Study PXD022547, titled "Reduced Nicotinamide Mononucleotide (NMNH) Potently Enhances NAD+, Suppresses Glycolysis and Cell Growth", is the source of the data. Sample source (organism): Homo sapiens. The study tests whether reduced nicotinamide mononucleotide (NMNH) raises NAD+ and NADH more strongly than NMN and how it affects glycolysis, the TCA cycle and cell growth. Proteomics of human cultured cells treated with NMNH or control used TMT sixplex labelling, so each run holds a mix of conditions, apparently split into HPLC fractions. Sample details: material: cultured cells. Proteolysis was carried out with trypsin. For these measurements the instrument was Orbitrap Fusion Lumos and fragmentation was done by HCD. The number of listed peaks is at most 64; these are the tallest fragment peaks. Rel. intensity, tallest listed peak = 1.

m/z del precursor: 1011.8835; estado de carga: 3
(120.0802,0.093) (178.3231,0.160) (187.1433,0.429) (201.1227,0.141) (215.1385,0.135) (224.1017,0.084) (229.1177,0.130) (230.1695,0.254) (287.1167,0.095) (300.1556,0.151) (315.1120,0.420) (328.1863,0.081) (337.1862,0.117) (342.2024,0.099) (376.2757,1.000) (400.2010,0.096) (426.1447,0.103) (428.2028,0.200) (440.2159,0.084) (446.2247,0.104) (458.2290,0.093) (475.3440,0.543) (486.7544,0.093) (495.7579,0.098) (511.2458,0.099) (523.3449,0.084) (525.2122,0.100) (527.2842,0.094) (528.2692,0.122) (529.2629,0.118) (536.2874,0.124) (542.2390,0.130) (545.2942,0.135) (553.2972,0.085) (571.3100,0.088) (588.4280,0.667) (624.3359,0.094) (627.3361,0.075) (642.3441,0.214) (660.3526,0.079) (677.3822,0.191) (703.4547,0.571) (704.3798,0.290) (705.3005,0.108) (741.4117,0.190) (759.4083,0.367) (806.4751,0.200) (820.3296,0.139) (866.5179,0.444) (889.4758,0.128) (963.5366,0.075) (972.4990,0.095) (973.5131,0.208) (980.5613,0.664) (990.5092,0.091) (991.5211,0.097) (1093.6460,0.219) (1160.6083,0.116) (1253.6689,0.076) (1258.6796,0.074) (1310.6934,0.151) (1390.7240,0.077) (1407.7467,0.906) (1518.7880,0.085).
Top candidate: TISSSLAVVDLIDAIQPGC[Carbamidomethyl]INYDLVK[TMT6plex]
Reliability: very strong
Chemical formula: C132[13C]4H226N31[15N]O43S
Error: -0.7 ppm
Stretches of unproven order: T1-I2, S3-A7, V8-D10, L11-Q16
Peak annotations:
(120.0802,0.093) [?] (178.3231,0.160) [?] (187.1433,0.429) [a2] (201.1227,0.141) [internal-IS] (215.1385,0.135) [b2] (224.1017,0.084) [?] (229.1177,0.130) [internal-DL] (230.1695,0.254) [whole tag] (287.1167,0.095) [?] (300.1556,0.151) [internal-IDA] (315.1120,0.420) [internal-PGC[Carbamidomethyl]] (328.1863,0.081) [internal-VDL] (337.1862,0.117) [?] (342.2024,0.099) [internal-DLI] (376.2757,1.000) [y1] (400.2010,0.096) [?] (426.1447,0.103) [?] (428.2028,0.200) [?] (440.2159,0.084) [?] (446.2247,0.104) [?] (458.2290,0.093) [b5-H2O] (475.3440,0.543) [y2] (486.7544,0.093) [?] (495.7579,0.098) [?] (511.2458,0.099) [?] (523.3449,0.084) [?] (525.2122,0.100) [?] (527.2842,0.094) [?] (528.2692,0.122) [?] (529.2629,0.118) [?] (536.2874,0.124) [?] (542.2390,0.130) [internal-PGC[Carbamidomethyl]IN] (545.2942,0.135) [?] (553.2972,0.085) [?] (571.3100,0.088) [b6-H2O] (588.4280,0.667) [y3] (624.3359,0.094) [?] (627.3361,0.075) [y8^2] (642.3441,0.214) [b7-H2O] (660.3526,0.079) [b7] (677.3822,0.191) [?] (703.4547,0.571) [y4] (704.3798,0.290) [y10^2] (705.3005,0.108) [internal-PGC[Carbamidomethyl]INY] (741.4117,0.190) [b8-H2O] (759.4083,0.367) [y11-H2O^2] (806.4751,0.200) [?] (820.3296,0.139) [?] (866.5179,0.444) [y5] (889.4758,0.128) [?] (963.5366,0.075) [y6-NH3] (972.4990,0.095) [?] (973.5131,0.208) [b10] (980.5613,0.664) [y6] (990.5092,0.091) [?] (991.5211,0.097) [?] (1093.6460,0.219) [y7] (1160.6083,0.116) [?] (1253.6689,0.076) [y8] (1258.6796,0.074) [?] (1310.6934,0.151) [y9] (1390.7240,0.077) [y10-NH3] (1407.7467,0.906) [y10] (1518.7880,0.085) [y11-NH3].